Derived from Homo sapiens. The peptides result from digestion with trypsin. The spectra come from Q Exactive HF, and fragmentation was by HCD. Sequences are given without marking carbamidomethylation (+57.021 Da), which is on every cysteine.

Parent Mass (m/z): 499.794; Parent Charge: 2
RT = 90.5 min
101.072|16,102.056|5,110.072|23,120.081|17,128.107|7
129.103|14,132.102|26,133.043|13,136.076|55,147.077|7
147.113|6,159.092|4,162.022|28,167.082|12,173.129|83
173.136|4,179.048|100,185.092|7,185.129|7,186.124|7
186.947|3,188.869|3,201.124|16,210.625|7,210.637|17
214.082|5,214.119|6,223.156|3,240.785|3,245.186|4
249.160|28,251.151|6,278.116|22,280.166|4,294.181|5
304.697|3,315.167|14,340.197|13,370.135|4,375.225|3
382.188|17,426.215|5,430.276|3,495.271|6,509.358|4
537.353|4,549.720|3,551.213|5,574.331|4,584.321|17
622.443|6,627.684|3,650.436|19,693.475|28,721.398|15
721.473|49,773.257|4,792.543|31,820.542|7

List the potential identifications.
{"GRLPLLAVC": "98%"}

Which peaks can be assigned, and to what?
179.05: y1 +C
278.12: y2 +V
537.35: b5
650.44: b6 +L
721.47: b7 +A
820.54: b8 +V
509.36: a5
622.44: a6
693.48: a7
792.54: a8
133.04: imm. C(cam)

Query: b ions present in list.
b5, b6, b7 and b8.